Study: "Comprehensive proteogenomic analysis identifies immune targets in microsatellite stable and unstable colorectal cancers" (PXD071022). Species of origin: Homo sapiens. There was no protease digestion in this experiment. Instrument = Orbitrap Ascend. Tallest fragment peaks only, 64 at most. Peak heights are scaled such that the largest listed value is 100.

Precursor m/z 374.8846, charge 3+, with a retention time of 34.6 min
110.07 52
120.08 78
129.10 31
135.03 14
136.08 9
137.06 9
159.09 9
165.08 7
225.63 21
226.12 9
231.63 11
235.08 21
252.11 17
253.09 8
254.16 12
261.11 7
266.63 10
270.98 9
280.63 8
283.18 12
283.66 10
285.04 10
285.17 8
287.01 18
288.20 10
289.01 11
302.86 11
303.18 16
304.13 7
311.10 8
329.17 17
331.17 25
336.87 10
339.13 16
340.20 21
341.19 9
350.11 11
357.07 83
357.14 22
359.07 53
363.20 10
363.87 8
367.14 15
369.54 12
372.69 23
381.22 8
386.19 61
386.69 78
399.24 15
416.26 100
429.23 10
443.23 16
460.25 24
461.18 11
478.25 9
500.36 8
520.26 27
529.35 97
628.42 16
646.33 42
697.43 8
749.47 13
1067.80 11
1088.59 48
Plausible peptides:
1. NHDKVLQRL: 99%
Modified residues: none
Formula: C48H83N17O14
Error: +1.3 ppm
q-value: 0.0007
Organism: Homo sapiens
Neutral mass: 1121.632 Da
Annotation:
288.20  y2
416.26  y3
529.35  y4
628.42  y5
336.87  y8(3+)
252.11  b2
367.14  b3
399.24  y3-17
235.08  b2-17
350.11  b3-17
110.07  immonium H